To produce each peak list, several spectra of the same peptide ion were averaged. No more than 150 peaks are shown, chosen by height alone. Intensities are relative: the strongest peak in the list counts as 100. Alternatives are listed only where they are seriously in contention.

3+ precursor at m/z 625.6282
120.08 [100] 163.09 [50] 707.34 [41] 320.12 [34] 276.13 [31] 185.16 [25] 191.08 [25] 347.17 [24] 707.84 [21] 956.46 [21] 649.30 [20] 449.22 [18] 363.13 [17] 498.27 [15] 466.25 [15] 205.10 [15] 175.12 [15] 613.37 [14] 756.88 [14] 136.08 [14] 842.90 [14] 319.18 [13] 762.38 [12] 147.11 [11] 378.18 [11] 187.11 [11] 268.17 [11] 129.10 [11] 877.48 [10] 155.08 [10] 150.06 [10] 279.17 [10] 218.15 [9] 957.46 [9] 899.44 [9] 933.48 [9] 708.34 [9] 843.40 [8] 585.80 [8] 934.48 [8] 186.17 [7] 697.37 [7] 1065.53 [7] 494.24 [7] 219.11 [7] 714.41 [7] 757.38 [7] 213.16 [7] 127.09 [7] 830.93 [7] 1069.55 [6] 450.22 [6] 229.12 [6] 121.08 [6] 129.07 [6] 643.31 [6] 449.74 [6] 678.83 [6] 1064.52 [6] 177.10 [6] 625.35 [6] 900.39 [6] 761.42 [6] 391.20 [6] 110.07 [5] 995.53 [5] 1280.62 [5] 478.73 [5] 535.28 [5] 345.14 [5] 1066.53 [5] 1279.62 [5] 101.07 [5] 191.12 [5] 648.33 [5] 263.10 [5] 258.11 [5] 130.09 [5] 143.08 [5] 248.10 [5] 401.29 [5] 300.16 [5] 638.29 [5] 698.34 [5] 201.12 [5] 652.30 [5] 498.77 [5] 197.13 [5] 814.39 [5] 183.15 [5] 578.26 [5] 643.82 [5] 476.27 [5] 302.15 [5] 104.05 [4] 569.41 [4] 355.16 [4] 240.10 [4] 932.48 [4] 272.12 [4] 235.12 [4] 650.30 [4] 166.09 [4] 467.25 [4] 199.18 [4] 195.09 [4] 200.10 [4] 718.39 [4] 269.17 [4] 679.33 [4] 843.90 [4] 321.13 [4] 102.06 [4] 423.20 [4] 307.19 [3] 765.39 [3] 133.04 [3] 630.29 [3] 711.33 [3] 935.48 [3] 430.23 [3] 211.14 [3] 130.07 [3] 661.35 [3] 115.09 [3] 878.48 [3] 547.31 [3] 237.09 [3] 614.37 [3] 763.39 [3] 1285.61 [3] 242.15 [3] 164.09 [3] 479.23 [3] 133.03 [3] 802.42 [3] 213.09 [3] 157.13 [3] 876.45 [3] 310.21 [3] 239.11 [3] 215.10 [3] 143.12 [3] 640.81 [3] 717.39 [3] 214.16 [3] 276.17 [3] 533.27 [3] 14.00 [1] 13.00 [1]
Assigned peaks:
y1 147.11
y2 218.15
y3 378.18
y4 449.22
y5 578.26
y6 649.30
y7 762.38
y8 899.44
y9 956.46
y9^2 478.73
y10 1069.55
y10^2 535.28
y11^2 585.80
y12 1285.61
y12^2 643.31
y13^2 678.83
y14^2 707.34
y15^2 756.88
y16^2 814.39
y17^2 842.90
b1 191.08
b2 248.10
b3 363.13
y1-18 129.10
y1-17 130.09
y2-17 201.12
y14-18^2 698.34
a1 163.09
internal-GA-28 101.07
internal-GA 129.07
internal-DV-28 187.11
internal-GH 195.09
internal-DV 215.10
internal-GDV 272.12
internal-GADT 345.14
imm(E) 102.06
imm(H) 110.07
imm(F) 120.08
imm(C(cam)) 133.04
imm(F) M+1 121.08
a1 M+1 164.09
y4 M+1 450.22
y9^2 M+1 479.23
y12^2 M+1 643.82
y6 M+1 650.30
y13^2 M+1 679.33
y14^2 M+1 707.84
y14^2 M+2 708.34
y15^2 M+1 757.38
y7 M+1 763.39
y17^2 M+1 843.40
y17^2 M+2 843.90
y9 M+1 957.46
Top hit: [Carbamyl]-FGDVGADTLGHIAEAC[Carbamidomethyl]AK
Chance of being right: 99%
Molecular formula: C79H123N23O28S | Calculated mass: 1873.8629 Da | Explained intensity: 49% | From protein: Phosphopentomutase (deoB, P0A6K6) | Stretches of unproven order: none

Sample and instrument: The analysed material came from Escherichia coli. Peptide fragmentation: HCD.